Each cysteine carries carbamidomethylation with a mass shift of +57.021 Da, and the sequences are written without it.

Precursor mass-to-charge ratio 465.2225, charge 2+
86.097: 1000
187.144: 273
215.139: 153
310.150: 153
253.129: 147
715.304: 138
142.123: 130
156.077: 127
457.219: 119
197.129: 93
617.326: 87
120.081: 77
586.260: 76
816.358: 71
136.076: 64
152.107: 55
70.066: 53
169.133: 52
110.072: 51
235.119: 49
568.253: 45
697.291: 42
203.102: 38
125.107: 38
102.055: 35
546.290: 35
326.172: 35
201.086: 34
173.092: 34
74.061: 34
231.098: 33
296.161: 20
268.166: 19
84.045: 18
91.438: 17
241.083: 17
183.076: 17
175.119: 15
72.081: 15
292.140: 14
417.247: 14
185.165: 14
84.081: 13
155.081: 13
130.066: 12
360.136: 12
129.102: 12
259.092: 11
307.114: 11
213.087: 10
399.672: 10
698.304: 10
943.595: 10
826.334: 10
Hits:
1. LTEEFGPH, high, 99%
PTMs: none
Elemental formula: C42H60N10O14
Monoisotopic mass: 928.4290 Da
Bond coverage: 7 of 7
Organism: Homo sapiens
Precursor neutral mass: 928.430 Da
Residues whose order the peaks leave open: none
Peak assignments:
  70.07 imm. P
  74.06 imm. T
  84.05 imm. E-H2O
  86.10 imm. L/I
  102.06 imm. E
  110.07 imm. H
  120.08 imm. F
  155.08 internal GP
  156.08 y1
  187.14 a2
  197.13 b2-H2O
  203.10 internal TE-CO
  213.09 internal TE-H2O
  215.14 b2
  231.10 internal TE
  235.12 y2-H2O
  241.08 internal EE-H2O
  253.13 y2
  259.09 internal EE
  292.14 y3-H2O
  310.15 y3
  326.17 b3-H2O
  399.67 y7-H2O++
  457.22 y4
  568.25 y5-H2O
  586.26 y5
  697.29 y6-H2O
  715.30 y6
  816.36 y7

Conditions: Derived from Homo sapiens. Fragmented using HCD.